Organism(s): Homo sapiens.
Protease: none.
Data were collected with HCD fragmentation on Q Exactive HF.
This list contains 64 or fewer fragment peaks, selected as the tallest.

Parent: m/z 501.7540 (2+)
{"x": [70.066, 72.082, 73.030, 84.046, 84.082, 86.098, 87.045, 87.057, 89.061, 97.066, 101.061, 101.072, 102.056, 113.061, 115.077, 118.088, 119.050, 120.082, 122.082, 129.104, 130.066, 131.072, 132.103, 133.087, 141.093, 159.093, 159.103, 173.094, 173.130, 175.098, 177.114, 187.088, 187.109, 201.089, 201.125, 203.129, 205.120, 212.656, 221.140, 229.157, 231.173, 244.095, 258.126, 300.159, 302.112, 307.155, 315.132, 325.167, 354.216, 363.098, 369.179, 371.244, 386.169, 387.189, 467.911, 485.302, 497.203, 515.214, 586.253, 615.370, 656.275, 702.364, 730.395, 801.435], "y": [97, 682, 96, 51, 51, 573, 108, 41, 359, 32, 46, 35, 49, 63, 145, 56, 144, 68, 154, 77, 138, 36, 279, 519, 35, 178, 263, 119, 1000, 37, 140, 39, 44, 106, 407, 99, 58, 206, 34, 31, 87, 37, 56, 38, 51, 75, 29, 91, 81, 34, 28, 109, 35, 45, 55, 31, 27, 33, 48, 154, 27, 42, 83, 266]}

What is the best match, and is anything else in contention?
AEADGAAWVL [near certain, 99%]

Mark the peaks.
72.082 is immonium V | 84.046 is immonium E-H2O | 86.098 is immonium L/I | 102.056 is immonium E | 132.103 is y1 | 159.093 is immonium W | 173.094 is a2 | 201.089 is b2 | 231.173 is y2 | 244.095 is internal ADG | 315.132 is internal ADGA | 497.203 is b6-H2O | 515.214 is b6 | 586.253 is b7
Probable co-eluting peptide: SLADLMPRV (2+, m/z 501.28): 118.088 is y1 | 201.125 is b2 | 371.244 is y3 | 387.189 is b4 | 615.370 is y5 | 730.395 is y6 | 801.435 is y7